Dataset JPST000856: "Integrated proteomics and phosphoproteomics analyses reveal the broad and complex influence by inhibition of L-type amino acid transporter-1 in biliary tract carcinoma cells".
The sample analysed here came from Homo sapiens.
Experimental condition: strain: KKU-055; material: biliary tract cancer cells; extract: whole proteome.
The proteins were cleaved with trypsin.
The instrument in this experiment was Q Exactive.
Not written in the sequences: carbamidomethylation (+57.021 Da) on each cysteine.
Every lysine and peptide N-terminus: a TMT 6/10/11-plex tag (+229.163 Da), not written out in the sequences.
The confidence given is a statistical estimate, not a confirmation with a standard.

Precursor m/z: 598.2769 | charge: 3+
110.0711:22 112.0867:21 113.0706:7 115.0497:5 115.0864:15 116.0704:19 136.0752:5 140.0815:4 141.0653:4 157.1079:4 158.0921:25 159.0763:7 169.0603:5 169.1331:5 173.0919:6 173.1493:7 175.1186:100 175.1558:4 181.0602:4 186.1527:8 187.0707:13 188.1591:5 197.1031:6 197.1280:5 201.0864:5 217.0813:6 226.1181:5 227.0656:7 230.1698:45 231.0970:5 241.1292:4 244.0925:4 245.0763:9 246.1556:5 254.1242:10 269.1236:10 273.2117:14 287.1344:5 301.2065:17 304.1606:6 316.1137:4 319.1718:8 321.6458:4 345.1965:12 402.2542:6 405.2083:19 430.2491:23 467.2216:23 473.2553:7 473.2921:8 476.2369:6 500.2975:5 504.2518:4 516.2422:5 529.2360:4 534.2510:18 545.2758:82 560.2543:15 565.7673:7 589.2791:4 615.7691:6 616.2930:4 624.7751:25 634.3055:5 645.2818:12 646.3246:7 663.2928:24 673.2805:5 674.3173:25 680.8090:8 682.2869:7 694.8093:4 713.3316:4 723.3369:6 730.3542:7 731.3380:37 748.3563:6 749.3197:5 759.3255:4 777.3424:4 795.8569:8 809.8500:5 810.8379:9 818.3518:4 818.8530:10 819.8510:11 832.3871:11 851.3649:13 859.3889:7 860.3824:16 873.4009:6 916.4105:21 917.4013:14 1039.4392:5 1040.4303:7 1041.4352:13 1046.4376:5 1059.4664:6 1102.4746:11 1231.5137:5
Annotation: {"175.12": "y1 +R", "304.16": "y2 +E", "405.21": "y3 +T", "534.25": "y4 +E", "663.29": "y5 +E", "467.22": "y8(2+) +GGR", "560.25": "y10(2+) +GE", "624.78": "y11(2+) +E", "682.29": "y12(2+) +D", "301.21": "b1 +A", "430.25": "b2 +E", "545.28": "b3 +D", "674.32": "b4 +E", "731.34": "b5 +G", "860.38": "b6 +E", "917.40": "b7 +G", "565.77": "b9(2+) +GR", "694.81": "b11(2+) +EE", "809.85": "b13(2+) +TE", "157.11": "y1-18", "158.09": "y1-17", "287.13": "y2-17", "516.24": "y4-18", "645.28": "y5-18", "859.39": "y7-17", "916.41": "y8-17", "1102.47": "y10-17", "1231.51": "y11-17", "615.77": "y11-18(2+)", "673.28": "y12-18(2+)", "713.33": "b5-18", "273.21": "a1", "402.25": "a2", "646.32": "a4", "832.39": "a6", "115.05": "GG internal", "159.08": "EG-28 internal", "169.06": "EG-18 internal", "187.07": "EG internal", "217.08": "ED-28 internal", "227.07": "ED-18 internal", "231.10": "ET internal", "244.09": "GEG internal", "245.08": "ED internal", "316.11": "EGE internal", "112.09": "immonium R-17", "230.17": "intact tag"}
Matches:
#1 AEDEGEGGREETER - 99%
Chemical formula: C67[13C]4H114N21[15N]O32 | Monoisotopic mass: 1791.8074 Da | Error: +0.8 ppm | Intensity explained: 67%